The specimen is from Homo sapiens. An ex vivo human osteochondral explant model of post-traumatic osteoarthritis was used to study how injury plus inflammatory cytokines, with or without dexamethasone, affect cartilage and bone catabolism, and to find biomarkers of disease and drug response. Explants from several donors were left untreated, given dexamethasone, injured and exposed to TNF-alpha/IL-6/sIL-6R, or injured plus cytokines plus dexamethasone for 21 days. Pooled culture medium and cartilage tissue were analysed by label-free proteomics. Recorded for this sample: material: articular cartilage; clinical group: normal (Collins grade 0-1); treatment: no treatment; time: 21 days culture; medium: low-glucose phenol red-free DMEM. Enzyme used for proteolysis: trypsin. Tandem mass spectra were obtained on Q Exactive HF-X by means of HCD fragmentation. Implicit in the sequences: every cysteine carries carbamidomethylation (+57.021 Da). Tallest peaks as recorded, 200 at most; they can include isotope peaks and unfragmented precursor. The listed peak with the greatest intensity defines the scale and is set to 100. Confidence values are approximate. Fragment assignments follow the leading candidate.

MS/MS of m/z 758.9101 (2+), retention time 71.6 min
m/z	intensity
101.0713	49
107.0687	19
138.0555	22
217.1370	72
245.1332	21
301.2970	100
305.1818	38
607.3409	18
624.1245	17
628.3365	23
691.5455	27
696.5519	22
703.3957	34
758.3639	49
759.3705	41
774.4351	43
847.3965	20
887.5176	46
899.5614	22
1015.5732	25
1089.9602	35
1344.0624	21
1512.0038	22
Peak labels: 305.18 is y3 | 703.40 is y7 | 774.44 is y8 | 887.52 is y9 | 1015.57 is y10 | 245.13 is b2 | 628.34 is y12-NH3^2+ | 217.14 is a2 | 101.07 is immonium Q
Top hit: MLQEQLAEVAVSAK (good, 90%)
Modifications: none; Formula: C65H113N17O22S; Precursor error: +5.9 ppm; Share of listed intensity explained: 45%; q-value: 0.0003; Organism: Homo sapiens